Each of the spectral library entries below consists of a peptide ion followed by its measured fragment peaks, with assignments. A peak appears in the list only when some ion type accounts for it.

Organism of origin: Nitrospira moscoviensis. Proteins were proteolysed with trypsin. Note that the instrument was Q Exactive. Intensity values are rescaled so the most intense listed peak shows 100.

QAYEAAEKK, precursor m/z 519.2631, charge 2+
136.0748 100.0 <imm Y>
129.1014 81.4 <y_1-H2O>
84.0808 36.5 <imm K-NH3>
147.1118 34.2 <y_1>
546.3185 30.2 <y_5>
275.2057 29.2 <y_2>
510.2577 27.3 <precursor-H2O 2+>
182.0913 25.5 <b_2-H2O>
172.1067 23.5 <a_2>
102.0546 20.4 <imm E>
101.0707 19.8 <a_1>
130.0855 18.2 <y_1-NH3>
838.4264 17.7 <y_7>
293.1101 15.7 <internal YE>
675.3636 15.5 <y_6>
200.1015 14.2 <b_2>
84.0444 13.3 <imm E-H2O>
475.2850 13.1 <y_4>
745.3110 12.8 <b_7-H2O>
183.0753 12.3 <b_2-NH3>
616.2683 11.3 <b_6-H2O>
346.1359 10.9 <b_3-NH3>
474.1967 9.2 <b_4-H2O>
Confidence: firm, 99%